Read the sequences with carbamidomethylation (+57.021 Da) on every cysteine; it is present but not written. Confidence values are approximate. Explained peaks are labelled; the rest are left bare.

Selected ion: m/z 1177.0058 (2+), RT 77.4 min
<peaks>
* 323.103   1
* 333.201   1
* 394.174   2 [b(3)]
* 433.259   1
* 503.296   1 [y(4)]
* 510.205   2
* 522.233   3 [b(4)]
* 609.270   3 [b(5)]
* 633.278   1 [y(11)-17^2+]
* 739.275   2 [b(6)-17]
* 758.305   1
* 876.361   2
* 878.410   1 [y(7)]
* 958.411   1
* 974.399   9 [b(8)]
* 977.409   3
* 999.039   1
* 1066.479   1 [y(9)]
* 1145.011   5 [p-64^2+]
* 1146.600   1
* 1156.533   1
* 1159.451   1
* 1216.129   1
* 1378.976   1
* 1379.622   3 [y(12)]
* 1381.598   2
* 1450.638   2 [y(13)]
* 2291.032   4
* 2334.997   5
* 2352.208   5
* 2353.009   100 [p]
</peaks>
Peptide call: FM(ox)VQSM(ox)FAPTDTSDMEAVWK, probability 0.90
Intensity explained: 79% | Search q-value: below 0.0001 | Order not shown by the fragments: F1-V3, M6-F7, P9-D11, T12-S13, D14-E16, A17-K20

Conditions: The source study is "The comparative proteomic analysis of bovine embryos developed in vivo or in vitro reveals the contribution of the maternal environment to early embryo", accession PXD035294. Source organism: Bos taurus. Peptides were produced with trypsin as the protease. Data were collected on timsTOF.